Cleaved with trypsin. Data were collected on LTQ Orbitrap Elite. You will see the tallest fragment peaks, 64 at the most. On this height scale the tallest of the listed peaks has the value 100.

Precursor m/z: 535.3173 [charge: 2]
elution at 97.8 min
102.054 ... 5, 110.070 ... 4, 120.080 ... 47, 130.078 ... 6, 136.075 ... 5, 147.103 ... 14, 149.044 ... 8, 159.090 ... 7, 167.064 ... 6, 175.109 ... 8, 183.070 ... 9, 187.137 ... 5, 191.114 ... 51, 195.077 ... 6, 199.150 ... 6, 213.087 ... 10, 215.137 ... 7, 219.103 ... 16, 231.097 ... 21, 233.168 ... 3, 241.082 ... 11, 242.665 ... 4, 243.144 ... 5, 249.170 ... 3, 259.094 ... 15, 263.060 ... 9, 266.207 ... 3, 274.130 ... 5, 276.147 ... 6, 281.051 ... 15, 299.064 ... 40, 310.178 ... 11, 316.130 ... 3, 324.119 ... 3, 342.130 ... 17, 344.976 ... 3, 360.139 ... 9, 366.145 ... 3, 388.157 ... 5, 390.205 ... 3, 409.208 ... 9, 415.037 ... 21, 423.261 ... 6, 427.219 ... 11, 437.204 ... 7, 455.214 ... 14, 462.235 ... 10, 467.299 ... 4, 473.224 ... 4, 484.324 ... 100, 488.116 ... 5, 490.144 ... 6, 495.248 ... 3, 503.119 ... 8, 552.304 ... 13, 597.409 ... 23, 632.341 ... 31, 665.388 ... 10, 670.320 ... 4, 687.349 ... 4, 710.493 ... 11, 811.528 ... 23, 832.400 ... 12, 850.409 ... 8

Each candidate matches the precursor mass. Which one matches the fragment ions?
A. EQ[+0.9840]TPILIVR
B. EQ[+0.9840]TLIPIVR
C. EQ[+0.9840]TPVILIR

Answer: B

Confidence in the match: 98%
Fragment assignments:
- y4, 484.324
- y4 2+, 242.665
- y5, 597.409
- y6, 710.493
- b2, 259.094
- b3, 360.139
- b4, 473.224
- y4-NH3, 467.299
- b2-H2O, 241.082
- b3-H2O, 342.130
- b4-H2O, 455.214
- a1, 102.054
- a2, 231.097